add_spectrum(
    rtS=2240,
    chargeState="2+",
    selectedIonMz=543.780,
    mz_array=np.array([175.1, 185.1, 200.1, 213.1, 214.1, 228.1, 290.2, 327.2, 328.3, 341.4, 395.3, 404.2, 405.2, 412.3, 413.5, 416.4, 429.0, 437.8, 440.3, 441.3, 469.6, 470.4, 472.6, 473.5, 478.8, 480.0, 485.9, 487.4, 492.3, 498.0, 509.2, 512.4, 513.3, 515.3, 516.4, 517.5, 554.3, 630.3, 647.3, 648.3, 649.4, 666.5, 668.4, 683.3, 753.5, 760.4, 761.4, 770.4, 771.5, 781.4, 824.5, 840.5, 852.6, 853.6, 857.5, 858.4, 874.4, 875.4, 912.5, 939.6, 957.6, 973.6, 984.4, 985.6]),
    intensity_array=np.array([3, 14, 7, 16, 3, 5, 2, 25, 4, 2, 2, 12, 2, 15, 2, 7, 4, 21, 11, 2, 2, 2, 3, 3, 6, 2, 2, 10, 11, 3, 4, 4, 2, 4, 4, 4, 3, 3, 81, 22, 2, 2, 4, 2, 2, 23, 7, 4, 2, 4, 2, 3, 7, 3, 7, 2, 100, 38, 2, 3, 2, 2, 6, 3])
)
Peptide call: LVNINENDR [99%]
Mods: none | Calculated monoisotopic mass: 1085.5465 Da | Bonds covered: 8 of 8 | Protein match: PB1 domain-containing protein (mhp683, Q5ZZM4) | Residues: 268-276 | Organism: Mesomycoplasma hyopneumoniae | Order not shown by the fragments: none
Ions assigned: 175.1 (y1) | 185.1 (a2) | 213.1 (b2) | 290.2 (y2) | 327.2 (b3) | 404.2 (y3) | 405.2 (y3 iso1) | 412.3 (a4) | 437.8 (y7^2) | 440.3 (b4) | 441.3 (b4 iso1) | 487.4 (y8^2) | 554.3 (b5) | 630.3 (y5-17) | 647.3 (y5) | 648.3 (y5 iso1) | 683.3 (b6) | 760.4 (y6) | 761.4 (y6 iso1) | 874.4 (y7) | 875.4 (y7 iso1) | 912.5 (b8) | 973.6 (y8)

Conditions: The study's record names Mesomycoplasma hyopneumoniae 232 and Mycoplasma feriruminatoris. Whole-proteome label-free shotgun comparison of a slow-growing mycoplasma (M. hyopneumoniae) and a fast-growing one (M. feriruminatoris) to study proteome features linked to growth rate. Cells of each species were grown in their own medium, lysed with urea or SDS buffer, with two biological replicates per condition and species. Recorded for this sample: strain: 232; material: cells; medium: Hayflick medium without glucose with 0.5% sodium pyruvate; time: 48 h growth. The enzyme used for digestion was trypsin. Acquired on LTQ Orbitrap Velos with CID. Fragment m/z values are accurate only to about 0.5.